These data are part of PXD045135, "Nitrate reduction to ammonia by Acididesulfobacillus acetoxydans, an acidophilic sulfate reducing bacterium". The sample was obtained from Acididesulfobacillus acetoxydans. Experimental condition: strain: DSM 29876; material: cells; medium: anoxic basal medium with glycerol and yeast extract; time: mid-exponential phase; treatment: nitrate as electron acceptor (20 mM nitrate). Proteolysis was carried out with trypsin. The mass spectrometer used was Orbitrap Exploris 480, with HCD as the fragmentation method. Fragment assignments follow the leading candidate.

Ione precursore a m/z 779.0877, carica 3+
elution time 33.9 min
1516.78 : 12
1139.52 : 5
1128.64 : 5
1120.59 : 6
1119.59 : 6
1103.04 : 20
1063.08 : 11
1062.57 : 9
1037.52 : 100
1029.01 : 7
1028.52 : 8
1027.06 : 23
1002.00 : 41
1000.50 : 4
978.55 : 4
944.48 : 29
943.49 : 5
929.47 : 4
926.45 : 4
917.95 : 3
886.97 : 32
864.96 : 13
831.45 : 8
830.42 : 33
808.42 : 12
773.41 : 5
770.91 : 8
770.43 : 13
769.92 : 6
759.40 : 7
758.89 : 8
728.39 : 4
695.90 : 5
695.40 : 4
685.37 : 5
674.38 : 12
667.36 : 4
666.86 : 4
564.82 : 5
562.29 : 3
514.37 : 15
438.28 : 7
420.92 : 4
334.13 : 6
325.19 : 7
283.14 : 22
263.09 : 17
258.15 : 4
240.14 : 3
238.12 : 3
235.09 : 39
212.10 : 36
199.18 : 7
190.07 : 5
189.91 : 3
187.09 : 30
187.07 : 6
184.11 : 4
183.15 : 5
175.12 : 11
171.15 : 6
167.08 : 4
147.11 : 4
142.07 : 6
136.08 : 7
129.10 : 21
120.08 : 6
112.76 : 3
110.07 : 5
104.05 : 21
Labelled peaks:
147.11 y1
1516.78 y13
758.89 y13 2+
808.42 y14 2+
864.96 y15 2+
978.55 y17 2+
1027.06 y18 2+
1062.57 y19 2+
1119.59 y20 2+
212.10 b2
283.14 b3
1120.59 b11
917.95 b17 2+
129.10 y1-H2O
258.15 y2-NH3
184.11 a2
773.41 parent-NH3 3+
ID: PNAPNILVADDEESVRNLLQK (90%)
Molecular formula: C100H167N29O35
Calculated monoisotopic mass: 2334.2179 Da
Explained intensity: 24%
Backbone bonds with an ion: 10 of 20
Taxon: Acididesulfobacillus acetoxydans
Neutral mass: 2334.241 Da
Residues the ladder does not order: N5-I6, A9-D11, E12-N17, L18-Q20